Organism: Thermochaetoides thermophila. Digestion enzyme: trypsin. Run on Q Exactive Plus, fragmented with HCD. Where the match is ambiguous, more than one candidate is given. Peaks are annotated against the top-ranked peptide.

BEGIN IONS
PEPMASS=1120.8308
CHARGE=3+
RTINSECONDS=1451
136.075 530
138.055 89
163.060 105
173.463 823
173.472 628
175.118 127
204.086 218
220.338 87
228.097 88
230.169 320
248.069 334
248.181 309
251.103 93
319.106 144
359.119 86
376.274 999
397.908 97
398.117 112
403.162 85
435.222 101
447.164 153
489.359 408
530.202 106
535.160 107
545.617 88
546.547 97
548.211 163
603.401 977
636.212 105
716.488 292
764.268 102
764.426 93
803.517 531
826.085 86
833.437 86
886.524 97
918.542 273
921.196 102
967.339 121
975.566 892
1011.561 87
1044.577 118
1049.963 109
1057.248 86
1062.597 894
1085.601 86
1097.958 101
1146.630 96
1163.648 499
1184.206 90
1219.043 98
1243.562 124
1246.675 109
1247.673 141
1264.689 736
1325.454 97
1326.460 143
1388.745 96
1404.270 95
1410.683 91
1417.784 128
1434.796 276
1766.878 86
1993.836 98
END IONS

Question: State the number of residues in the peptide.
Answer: It contains 29 residues.

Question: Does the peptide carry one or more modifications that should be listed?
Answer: Yes, the peptide is modified: carbamidomethylation on C2, carbamidomethylation on C6, carbamidomethylation on C7 and a TMT 6/10/11-plex tag on K29.

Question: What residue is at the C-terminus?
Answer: Lysine [K].

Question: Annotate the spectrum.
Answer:
376.274 y1
489.359 y2
603.401 y3
716.488 y4
803.517 y5
918.542 y6
975.566 y7
1062.597 y8
1163.648 y9
1264.689 y10
1434.796 y12
248.069 b2
319.106 b3
447.164 b4
548.211 b5
967.339 b8
1325.454 b12
1044.577 y8-H2O
1246.675 y10-H2O
1247.673 y10-NH3
530.202 b5-H2O
251.103 YS internal
359.119 DGAD internal
435.222 TYGI internal
535.160 C(+57.02)C(+57.02)VD internal
136.075 imm(Y)
230.169 whole tag
1326.460 b12 iso1

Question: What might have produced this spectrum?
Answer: SC(+57.02)AQTC(+57.02)C(+57.02)VDGADYSSTYGITTSGDSLNLK(+229.16) (99%)

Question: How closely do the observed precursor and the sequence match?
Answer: Since the calculated m/z is 1120.8338, the error works out to -2.6 ppm.

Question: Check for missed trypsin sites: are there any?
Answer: Zero.

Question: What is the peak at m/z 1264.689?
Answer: The identity of the m/z 1264.689 peak is y10: the last 10 residues (TTSGDSLNLK), charge 1+.

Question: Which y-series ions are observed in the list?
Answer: y1, y2, y3, y4, y5, y6, y7, y8, y9, y10 and y12.